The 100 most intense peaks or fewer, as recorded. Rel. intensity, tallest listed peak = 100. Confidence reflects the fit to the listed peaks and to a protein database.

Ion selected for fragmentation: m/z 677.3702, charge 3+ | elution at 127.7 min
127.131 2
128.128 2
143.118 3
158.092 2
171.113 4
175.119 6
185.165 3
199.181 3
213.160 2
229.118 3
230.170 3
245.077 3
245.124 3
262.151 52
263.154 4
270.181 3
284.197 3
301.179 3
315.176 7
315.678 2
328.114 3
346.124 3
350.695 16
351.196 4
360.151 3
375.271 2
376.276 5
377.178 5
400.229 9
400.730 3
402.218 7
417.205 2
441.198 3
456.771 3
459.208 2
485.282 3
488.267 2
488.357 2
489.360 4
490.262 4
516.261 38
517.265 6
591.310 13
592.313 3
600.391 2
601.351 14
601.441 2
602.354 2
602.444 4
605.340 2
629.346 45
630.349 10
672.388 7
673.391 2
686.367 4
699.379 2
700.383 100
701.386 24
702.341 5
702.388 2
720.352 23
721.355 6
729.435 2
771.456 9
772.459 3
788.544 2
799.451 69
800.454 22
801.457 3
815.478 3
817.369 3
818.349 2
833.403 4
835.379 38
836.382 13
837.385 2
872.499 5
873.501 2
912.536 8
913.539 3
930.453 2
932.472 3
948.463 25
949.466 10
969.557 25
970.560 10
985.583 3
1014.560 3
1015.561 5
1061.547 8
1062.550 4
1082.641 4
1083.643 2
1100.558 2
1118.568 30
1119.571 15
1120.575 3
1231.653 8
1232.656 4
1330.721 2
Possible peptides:
  (+229.16)-GDNIAVIGLIDETIDSR (99%)
Theoretical neutral mass: 2029.0894 Da
Cleavages seen: 15 of 16
Source protein: U6 snRNA-associated Sm-like protein LSm8 (l(3)neo7, Q9W087)
Residues: 63-79
Organism: Drosophila melanogaster
Precursor neutral mass: 2029.089 Da
Order taken from the database: G1-D2
Marked peaks: 127.13 is tag reporter; 128.13 is tag reporter; 143.12 is AV-CO internal; 158.09 is y1-NH3; 171.11 is AV internal; 175.12 is y1; 185.17 is VI-CO internal; 213.16 is VI internal; 229.12 is ID internal; 230.17 is cleaved tag; 245.08 is DE internal; 245.12 is y2-NH3; 262.15 is y2; 263.15 is y2 M+1; 270.18 is VIG internal; 284.20 is IAV internal; 328.11 is DET-H2O internal; 346.12 is DET internal; 360.15 is y3-NH3; 377.18 is y3; 402.22 is b2; 459.21 is IDET internal; 488.27 is a3; 490.26 is y4; 516.26 is b3; 517.27 is b3 M+1; 591.31 is y5; 592.31 is y5 M+1; 601.35 is a4; 602.35 is a4 M+1; 629.35 is b4; 630.35 is b4 M+1; 672.39 is a5; 673.39 is a5 M+1; 700.38 is b5; 701.39 is b5 M+1; 702.34 is y6-H2O; 702.39 is b5 M+2; 720.35 is y6; 721.36 is y6 M+1; 771.46 is a6; 772.46 is a6 M+1; 799.45 is b6; 800.45 is b6 M+1; 801.46 is b6 M+2; 817.37 is y7-H2O; 818.35 is y7-NH3; 835.38 is y7; 836.38 is y7 M+1; 837.39 is y7 M+2; 912.54 is b7; 913.54 is b7 M+1; 930.45 is y8-H2O; 948.46 is y8; 949.47 is y8 M+1; 969.56 is b8; 970.56 is b8 M+1; 1061.55 is y9; 1062.55 is y9 M+1; 1082.64 is b9; 1083.64 is b9 M+1; 1100.56 is y10-H2O; 1118.57 is y10; 1119.57 is y10 M+1; 1120.58 is y10 M+2; 1231.65 is y11; 1232.66 is y11 M+1; 1330.72 is y12
Likely co-fragmented peptide: (+229.16)-LNNDM(+15.99)VLIGPISVFPR (3+), giving 605.34 is y5; 686.37 is b4; 815.48 is y7; 833.40 is b5; 872.50 is y8; 932.47 is b6; 985.58 is y9

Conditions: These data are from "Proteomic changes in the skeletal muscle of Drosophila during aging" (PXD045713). Species sampled: Drosophila melanogaster. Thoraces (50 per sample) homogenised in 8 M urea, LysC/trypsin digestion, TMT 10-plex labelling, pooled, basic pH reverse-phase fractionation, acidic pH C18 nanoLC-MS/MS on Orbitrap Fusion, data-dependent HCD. Sample details: run type: fraction series; strain: w1118; material: thorax (skeletal muscle), male; mixed conditions: age 1 week and 8 weeks; fraction: 11. The protein sample was treated with trypsin for digestion. Fragment spectra were generated by HCD and measured on Orbitrap Fusion.